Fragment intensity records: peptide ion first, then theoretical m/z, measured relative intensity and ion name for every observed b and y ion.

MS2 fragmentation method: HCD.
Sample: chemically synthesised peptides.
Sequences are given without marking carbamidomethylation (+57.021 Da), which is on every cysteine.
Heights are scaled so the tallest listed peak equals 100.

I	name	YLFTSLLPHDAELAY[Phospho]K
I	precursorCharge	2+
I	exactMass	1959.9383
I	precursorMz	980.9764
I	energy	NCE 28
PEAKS
1) 1684.798   4 = y14
2) 1571.810   5 = b14
3) 1537.730   7 = y13
4) 1436.682   10 = y12
5) 1387.689   2 = b12
6) 1349.650   7 = y11
7) 1236.566   17 = y10
8) 1187.609   3 = b10
9) 1123.482   100 = y9
10) 1026.429   7 = y8
11) 899.445   5 = y15++
12) 889.370   6 = y7
13) 842.903   17 = y14++
14) 838.471   6 = b7
15) 774.343   5 = y6
16) 769.369   8 = y13++
17) 725.387   9 = b6
18) 718.845   2 = y12++
19) 612.303   1 = b5
20) 574.264   5 = y4
21) 562.245   5 = y9++
22) 525.271   3 = b4
23) 461.180   2 = y3
24) 424.223   2 = b3
25) 390.142   8 = y2
26) 277.155   14 = b2
27) 147.113   2 = y1
END

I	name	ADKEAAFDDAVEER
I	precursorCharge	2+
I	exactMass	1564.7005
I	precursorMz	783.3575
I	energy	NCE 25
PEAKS
1) 1391.596   5 = b13
2) 1262.554   11 = b12
3) 1251.549   53 = y11
4) 1133.511   8 = b11
5) 1122.506   88 = y10
6) 1051.469   90 = y9
7) 1034.443   5 = b10
8) 980.432   96 = y8
9) 963.405   16 = b9
10) 848.378   18 = b8
11) 833.364   56 = y7
12) 747.839   15 = y13++
13) 733.352   29 = b7
14) 718.337   34 = y6
15) 690.326   100 = y12++
16) 603.310   33 = y5
17) 586.283   59 = b6
18) 532.273   10 = y4
19) 515.246   58 = b5
20) 444.209   59 = b4
21) 433.204   20 = y3
22) 315.166   26 = b3
23) 304.162   27 = y2
24) 187.071   4 = b2
25) 175.119   23 = y1
END

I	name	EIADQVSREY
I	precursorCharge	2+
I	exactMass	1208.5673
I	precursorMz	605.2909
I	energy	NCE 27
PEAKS
1) 1028.501   6 = b9
2) 967.448   100 = y8
3) 899.458   7 = b8
4) 896.411   45 = y7
5) 781.384   32 = y6
6) 656.325   3 = b6
7) 653.325   53 = y5
8) 557.257   3 = b5
9) 554.257   76 = y4
10) 514.754   3 = b9++
11) 484.228   5 = y8++
12) 467.225   13 = y3
13) 450.233   1 = b8++
14) 448.709   3 = y7++
15) 429.198   3 = b4
16) 391.196   4 = y6++
17) 314.171   5 = b3
18) 311.124   3 = y2
19) 243.134   30 = b2
20) 182.081   14 = y1
END

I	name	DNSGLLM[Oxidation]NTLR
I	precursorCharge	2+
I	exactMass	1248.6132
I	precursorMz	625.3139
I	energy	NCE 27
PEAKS
1) 1020.551   28 = y9
2) 933.519   44 = y8
3) 876.497   20 = y7
4) 763.413   100 = y6
5) 650.329   61 = y5
6) 600.299   5 = b6
7) 567.800   1 = y10++
8) 510.779   24 = y9++
9) 503.294   27 = y4
10) 487.215   15 = b5
11) 467.263   2 = y8++
12) 438.752   6 = y7++
13) 389.251   8 = y3
14) 382.210   10 = y6++
15) 374.131   16 = b4
16) 317.109   11 = b3
17) 288.203   8 = y2
18) 230.077   43 = b2
19) 175.119   13 = y1
END